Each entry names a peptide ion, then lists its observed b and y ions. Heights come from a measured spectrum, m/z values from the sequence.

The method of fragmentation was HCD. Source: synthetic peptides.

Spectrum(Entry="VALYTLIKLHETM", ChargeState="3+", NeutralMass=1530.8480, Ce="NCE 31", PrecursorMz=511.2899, peaks=[(150.058, 290, "y1"), (171.113, 909, "b2"), (251.106, 380, "y2"), (284.197, 100, "b3"), (380.149, 60, "y3"), (492.781, 140, "y8^2"), (517.208, 250, "y4"), (543.305, 539, "y9^2"), (624.836, 839, "y10^2"), (630.292, 180, "y5"), (681.378, 999, "y11^2"), (716.897, 599, "y12^2"), (758.387, 509, "y6"), (871.471, 549, "y7"), (984.555, 330, "y8"), (1085.602, 450, "y9"), (1248.666, 140, "y10")])

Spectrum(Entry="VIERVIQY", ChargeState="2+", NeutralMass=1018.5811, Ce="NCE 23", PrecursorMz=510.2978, peaks=[(182.081, 733, "y1"), (213.160, 433, "b2"), (299.190, 17, "b5^2"), (310.140, 366, "y2"), (342.202, 17, "b3"), (355.732, 50, "b6^2"), (419.761, 666, "b7^2"), (423.224, 50, "y3"), (460.764, 50, "y7^2"), (498.303, 50, "b4"), (597.372, 216, "b5"), (678.393, 67, "y5"), (710.456, 999, "b6"), (807.436, 932, "y6"), (838.515, 932, "b7"), (920.520, 150, "y7")])

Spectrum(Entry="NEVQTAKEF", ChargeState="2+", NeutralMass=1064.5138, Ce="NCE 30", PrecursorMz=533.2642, peaks=[(166.086, 270, "y1"), (244.093, 999, "b2"), (343.161, 450, "b3"), (411.721, 50, "y7^2"), (423.224, 180, "y3"), (494.261, 200, "y4"), (572.267, 60, "b5"), (595.309, 360, "y5"), (723.367, 350, "y6"), (822.436, 549, "y7"), (900.442, 110, "b8"), (951.478, 60, "y8")])

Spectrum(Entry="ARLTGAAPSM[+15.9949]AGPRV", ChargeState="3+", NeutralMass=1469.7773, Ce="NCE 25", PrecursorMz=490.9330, peaks=[(285.672, 30, "b6^2"), (321.190, 50, "b7^2"), (323.671, 40, "y6^2"), (369.716, 40, "b8^2"), (371.240, 40, "y3"), (413.233, 20, "b9^2"), (415.713, 999, "y8^2"), (428.262, 150, "y4"), (451.232, 70, "y9^2"), (486.750, 30, "y10^2"), (499.299, 180, "y5"), (522.269, 20, "b11^2"), (570.336, 180, "b6"), (641.373, 609, "b7"), (646.334, 70, "y6"), (733.366, 80, "y7"), (825.458, 20, "b9"), (830.419, 90, "y8")])

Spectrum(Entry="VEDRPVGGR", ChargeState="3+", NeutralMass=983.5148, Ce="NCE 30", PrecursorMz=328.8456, peaks=[(175.119, 70, "y1"), (229.118, 20, "b2"), (243.145, 110, "y5^2"), (289.162, 130, "y3"), (321.196, 480, "y6^2"), (378.709, 480, "y7^2"), (388.230, 50, "y4"), (443.230, 999, "y8^2"), (485.283, 460, "y5")])